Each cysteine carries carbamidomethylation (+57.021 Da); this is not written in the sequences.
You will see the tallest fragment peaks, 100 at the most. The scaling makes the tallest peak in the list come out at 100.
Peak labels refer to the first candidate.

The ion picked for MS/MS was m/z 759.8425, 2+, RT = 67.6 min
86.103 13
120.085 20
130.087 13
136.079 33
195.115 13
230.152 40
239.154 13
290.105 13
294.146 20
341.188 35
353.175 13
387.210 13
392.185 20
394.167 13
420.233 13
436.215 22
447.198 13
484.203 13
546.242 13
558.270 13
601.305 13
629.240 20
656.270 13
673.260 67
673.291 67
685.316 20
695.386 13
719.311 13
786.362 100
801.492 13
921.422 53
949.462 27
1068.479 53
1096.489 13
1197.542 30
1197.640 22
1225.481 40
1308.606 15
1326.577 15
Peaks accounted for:
y2 +M[+15.9949]K: 294.146
b5: 558.270
b6 +D: 673.291
b7 +L: 786.362
b9 +YF: 1096.489
y1-NH3: 130.087
b6-NH3: 656.270
Peptide: TREGNDLYFEM[+15.9949]K
Reliability: fairly confident
Mods: oxidation on M11; Molecular formula: C65H99N17O23S; Precursor neutral mass: 1517.670 Da

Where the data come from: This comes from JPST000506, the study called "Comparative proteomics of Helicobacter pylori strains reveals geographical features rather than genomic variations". Sample conditions: organism: Helicobacter pylori. The proteins had been digested by trypsin.